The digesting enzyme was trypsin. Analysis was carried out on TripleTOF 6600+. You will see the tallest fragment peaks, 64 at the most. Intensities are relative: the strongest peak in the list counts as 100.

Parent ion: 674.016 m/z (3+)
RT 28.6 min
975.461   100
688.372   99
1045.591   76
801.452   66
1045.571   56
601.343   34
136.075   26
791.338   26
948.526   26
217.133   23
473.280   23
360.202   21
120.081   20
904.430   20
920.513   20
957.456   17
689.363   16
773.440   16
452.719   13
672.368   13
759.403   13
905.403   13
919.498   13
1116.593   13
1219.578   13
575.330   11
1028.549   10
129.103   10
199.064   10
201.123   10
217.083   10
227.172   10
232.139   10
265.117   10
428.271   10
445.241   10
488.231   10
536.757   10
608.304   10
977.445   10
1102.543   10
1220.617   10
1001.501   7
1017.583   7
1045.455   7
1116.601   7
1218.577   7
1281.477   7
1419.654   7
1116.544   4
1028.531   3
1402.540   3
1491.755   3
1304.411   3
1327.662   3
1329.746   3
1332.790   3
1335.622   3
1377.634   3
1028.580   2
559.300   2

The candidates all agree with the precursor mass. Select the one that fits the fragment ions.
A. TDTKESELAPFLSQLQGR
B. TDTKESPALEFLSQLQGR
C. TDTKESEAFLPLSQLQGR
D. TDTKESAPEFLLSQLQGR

Choice A, TDTKESELAPFLSQLQGR. Matched ions (b and y): 17 for A, 10 for B, 9 for C and 8 for D.

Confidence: 99%
Marked peaks:
232.139 → y2
360.202 → y3
473.280 → y4
601.343 → y5
688.372 → y6
801.452 → y7
948.526 → y8
1045.571 → y9
1116.601 → y10
217.083 → b2
791.338 → b7
904.430 → b8
452.719 → b8 2+
975.461 → b9
488.231 → b9 2+
536.757 → b10 2+
1219.578 → b11
1028.549 → y9-NH3
957.456 → b9-H2O
201.123 → internal LS
445.241 → internal PFLS
120.081 → F immonium